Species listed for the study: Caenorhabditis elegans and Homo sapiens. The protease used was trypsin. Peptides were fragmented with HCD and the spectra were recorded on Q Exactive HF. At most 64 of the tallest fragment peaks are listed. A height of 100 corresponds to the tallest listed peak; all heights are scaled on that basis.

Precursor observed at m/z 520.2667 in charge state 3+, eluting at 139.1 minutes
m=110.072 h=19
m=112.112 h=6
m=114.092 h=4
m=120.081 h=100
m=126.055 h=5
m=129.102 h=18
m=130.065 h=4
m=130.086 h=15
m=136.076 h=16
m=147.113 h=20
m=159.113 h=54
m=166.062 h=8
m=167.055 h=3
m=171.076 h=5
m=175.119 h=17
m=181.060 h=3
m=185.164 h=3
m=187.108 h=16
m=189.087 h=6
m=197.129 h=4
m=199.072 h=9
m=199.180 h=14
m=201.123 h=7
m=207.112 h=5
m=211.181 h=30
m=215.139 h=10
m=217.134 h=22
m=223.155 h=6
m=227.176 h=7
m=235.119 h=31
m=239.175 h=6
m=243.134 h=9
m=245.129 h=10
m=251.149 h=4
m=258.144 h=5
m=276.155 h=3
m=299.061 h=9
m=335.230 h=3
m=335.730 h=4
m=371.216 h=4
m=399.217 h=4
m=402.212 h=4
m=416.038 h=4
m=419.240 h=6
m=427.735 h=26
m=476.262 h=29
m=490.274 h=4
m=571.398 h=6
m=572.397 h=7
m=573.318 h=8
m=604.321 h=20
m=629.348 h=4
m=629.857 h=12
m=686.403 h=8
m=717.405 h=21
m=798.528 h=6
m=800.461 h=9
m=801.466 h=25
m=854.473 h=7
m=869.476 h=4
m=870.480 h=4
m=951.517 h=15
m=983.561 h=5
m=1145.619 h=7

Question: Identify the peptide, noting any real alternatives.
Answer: ESFPFPHINAPFR (99%)

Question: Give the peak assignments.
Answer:
120.081  immonium F
476.262  y8^2+
427.735  y7^2+
717.405  y6
604.321  y5
110.072  immonium H
175.119  y1
951.517  y8
199.072  b2-H2O
189.087  a2
419.240  y3
490.274  y4
402.212  y3-NH3
399.217  y10^3+